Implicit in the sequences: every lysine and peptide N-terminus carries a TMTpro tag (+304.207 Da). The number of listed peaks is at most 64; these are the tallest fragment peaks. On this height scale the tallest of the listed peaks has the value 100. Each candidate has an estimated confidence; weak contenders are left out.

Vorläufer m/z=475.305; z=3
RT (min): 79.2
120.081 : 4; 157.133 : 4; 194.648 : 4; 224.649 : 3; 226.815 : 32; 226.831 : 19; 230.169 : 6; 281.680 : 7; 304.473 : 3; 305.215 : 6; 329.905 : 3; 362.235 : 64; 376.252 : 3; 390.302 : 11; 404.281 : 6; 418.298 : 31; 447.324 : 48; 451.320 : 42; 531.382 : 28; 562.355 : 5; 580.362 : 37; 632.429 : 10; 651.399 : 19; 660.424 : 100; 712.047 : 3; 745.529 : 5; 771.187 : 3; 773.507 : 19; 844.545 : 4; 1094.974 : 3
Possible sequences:
  LLELAEK, probability 75%
  ILEIAEK, probability 25%
Observed mass: 1422.893 Da
Assigned peaks for the first candidate: 660.424 b3, 451.320 y1, 580.362 y2, 418.298 b1, 531.382 b2, 651.399 y3, 773.507 b4, 390.302 a1, 632.429 a3, 281.680 y2-H2O++, 305.215 cleaved tag, 562.355 y2-H2O, 844.545 b5

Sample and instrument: Enzyme: trypsin. Analysis was carried out on Orbitrap Fusion Lumos.